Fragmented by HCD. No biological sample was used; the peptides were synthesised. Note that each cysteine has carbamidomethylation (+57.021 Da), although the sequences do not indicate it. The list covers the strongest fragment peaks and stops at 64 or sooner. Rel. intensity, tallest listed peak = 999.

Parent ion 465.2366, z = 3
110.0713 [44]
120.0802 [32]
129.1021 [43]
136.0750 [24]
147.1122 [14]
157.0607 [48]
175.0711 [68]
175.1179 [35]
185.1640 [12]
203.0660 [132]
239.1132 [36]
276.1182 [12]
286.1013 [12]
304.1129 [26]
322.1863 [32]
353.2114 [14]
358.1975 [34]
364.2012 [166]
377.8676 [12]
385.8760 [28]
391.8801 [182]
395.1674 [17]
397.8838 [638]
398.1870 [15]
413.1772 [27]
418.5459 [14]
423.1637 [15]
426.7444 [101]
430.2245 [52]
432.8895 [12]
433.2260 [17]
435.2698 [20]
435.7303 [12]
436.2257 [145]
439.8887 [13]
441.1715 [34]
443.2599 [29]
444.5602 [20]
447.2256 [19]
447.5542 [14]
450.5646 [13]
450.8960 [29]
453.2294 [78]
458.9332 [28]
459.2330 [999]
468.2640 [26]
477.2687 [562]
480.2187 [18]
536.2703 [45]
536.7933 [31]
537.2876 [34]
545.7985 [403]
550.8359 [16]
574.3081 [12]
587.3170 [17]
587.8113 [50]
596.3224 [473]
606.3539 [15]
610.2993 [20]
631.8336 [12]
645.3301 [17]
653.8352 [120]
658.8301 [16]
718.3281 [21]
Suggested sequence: SDTHTFNRLFR
Confidence: very strong, 99%
Lower-ranked matches: none close
Theoretical neutral mass: 1392.6898 Da | Stretches of unproven order: N7-R8
Assignments: 175.12 is y1, 322.19 is y2, 435.27 is y3, 353.21 is y5(2+), 426.74 is y6(2+), 477.27 is y7(2+), 545.80 is y8(2+), 364.20 is y8(3+), 596.32 is y9(2+), 397.88 is y9(3+), 653.84 is y10(2+), 436.23 is y10(3+), 203.07 is b2, 304.11 is b3, 441.17 is b4, 480.22 is b8(2+), 610.30 is b10(2+), 468.26 is y7-H2O(2+), 536.79 is y8-H2O(2+), 537.29 is y8-NH3(2+), 587.32 is y9-H2O(2+), 587.81 is y9-NH3(2+), 286.10 is b3-H2O, 423.16 is b4-H2O, 175.07 is a2, 276.12 is a3, 413.18 is a4, 459.23 is precursor-H2O(3+), 239.11 is internal TH, 110.07 is Imm-H, 120.08 is Imm-F